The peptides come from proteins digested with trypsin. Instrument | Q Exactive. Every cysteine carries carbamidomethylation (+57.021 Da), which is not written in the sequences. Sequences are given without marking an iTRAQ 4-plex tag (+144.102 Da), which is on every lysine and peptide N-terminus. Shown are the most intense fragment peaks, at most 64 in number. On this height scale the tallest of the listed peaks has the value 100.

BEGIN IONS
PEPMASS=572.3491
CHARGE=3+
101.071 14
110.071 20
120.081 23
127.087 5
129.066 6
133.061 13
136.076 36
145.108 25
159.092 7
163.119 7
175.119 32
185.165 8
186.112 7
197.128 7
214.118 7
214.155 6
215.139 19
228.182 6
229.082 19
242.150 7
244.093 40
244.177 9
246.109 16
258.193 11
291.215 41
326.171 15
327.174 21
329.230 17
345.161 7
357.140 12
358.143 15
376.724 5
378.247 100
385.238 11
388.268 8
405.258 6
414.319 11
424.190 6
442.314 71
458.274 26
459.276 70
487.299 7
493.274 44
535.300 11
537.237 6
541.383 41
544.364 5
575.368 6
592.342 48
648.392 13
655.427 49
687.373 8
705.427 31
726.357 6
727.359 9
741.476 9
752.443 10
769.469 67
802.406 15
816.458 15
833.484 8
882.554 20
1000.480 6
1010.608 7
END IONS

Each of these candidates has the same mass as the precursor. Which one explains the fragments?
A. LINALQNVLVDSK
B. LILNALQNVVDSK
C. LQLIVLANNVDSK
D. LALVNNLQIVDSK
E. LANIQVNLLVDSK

Answer: D

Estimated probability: 99%
Fragment ions: 101.071 = Imm-Q, 145.108 = cleaved tag, 214.118 = VN internal, 214.155 = LQ-28 internal, 242.150 = LQ internal, 258.193 = b1, 291.215 = y1, 329.230 = b2, 378.247 = y2, 414.319 = a3, 442.314 = b3, 493.274 = y3, 541.383 = b4, 592.342 = y4, 655.427 = b5, 705.427 = y5, 741.476 = a6, 752.443 = b6-17, 769.469 = b6, 816.458 = y6-17, 833.484 = y6, 882.554 = b7, 1010.608 = b8